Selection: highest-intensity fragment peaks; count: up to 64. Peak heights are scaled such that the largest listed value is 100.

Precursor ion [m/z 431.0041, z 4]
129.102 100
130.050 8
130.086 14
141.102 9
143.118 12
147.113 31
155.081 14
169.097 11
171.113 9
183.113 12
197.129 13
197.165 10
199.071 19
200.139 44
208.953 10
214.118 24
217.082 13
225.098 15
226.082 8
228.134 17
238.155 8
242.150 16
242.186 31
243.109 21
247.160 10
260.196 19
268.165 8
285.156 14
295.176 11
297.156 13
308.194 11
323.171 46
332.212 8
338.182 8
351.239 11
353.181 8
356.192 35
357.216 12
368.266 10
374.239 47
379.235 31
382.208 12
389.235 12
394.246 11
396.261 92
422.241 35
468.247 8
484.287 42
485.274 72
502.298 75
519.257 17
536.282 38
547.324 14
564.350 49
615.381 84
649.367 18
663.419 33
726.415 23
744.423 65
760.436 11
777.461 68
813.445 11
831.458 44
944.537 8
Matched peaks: y1-18 at 129.102, y1-17 at 130.086, internal PA-28 at 141.102, internal AV-28 at 143.118, y1 at 147.113, internal PG at 155.081, internal PA at 169.097, internal AV at 171.113, internal SE-18 at 199.071, internal NL-28 at 200.139, internal VN at 214.118, internal SE at 217.082, internal NL at 228.134, b5-18^2 at 238.155, internal IQ at 242.150, b2 at 242.186, internal QN at 243.109, b5^2 at 247.160, y2 at 260.196, internal LPG at 268.165, internal AVN at 285.156, y5^2 at 308.194, internal PGPA at 323.171, b7^2 at 332.212, internal IQN at 356.192, y3-17 at 357.216, a4 at 368.266, y3 at 374.239, b4-17 at 379.235, internal PAVN at 382.208, b8^2 at 389.235, b4 at 396.261, internal PGPAV at 422.241, y4-18 at 484.287, y4-17 at 485.274, y4 at 502.298, internal PGPAVN at 536.282, b6-17 at 547.324, b6 at 564.350, y5 at 615.381, b7 at 663.419, y6-18 at 726.415, y6 at 744.423, b8-17 at 760.436, b8 at 777.461, y7-18 at 813.445, y7 at 831.458, y8 at 944.537
Likeliest peptide: KLPGPAVNLSEIQNIK
Certainty: confident, 99%
Elemental formula: C77H133N21O23
Monoisotopic mass: 1719.9883 Da
Intensity explained: 89%
Backbone bonds with an ion: 13 of 15
From protein: Small muscular protein (SMPX, Q9UHP9)
Position in protein: 62-77
Taxon: Homo sapiens
Observed mass: 1719.987 Da
Order not fixed by the main ion series: K1-L2, P3-G4

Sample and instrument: The sample comes from Homo sapiens. Proteins were subjected to digestion with trypsin. How were the ions fragmented? By HCD.